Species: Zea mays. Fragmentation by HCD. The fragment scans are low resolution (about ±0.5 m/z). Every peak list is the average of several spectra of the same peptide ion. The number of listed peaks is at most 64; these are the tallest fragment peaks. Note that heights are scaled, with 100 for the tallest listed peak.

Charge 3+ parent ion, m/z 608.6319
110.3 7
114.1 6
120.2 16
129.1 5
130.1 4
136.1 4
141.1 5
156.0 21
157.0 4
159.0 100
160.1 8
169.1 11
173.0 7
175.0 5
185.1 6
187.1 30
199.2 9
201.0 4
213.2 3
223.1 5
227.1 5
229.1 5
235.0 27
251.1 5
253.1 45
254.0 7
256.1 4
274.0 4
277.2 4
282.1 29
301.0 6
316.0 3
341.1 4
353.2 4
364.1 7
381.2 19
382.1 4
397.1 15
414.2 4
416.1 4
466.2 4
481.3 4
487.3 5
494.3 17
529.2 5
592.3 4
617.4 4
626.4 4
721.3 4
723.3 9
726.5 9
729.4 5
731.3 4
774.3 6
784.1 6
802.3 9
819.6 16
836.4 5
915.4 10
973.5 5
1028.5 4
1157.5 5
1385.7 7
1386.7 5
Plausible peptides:
#1 SVADSIDYHIIEVEPH | almost certain
Elemental formula: C81H122N20O28; Theoretical neutral mass: 1822.8737 Da; Intensity explained: 50%; Cleavages seen: 10 of 15; Order taken from the database: S1-V2, S5-I6, D7-Y8, I11-E12, V13-E14
Marked peaks:
- 156.0: y1
- 253.1: y2
- 481.3: y4
- 723.3: y6
- 836.4: y7
- 973.5: y8
- 487.3: y8^2
- 626.4: y10^2
- 726.5: y12^2
- 784.1: y13^2
- 819.6: y14^2
- 187.1: b2
- 235.0: y2-H2O
- 364.1: y3-H2O
- 592.3: y5-H2O
- 169.1: b2-H2O
- 159.0: a2
- 136.1: immonium Y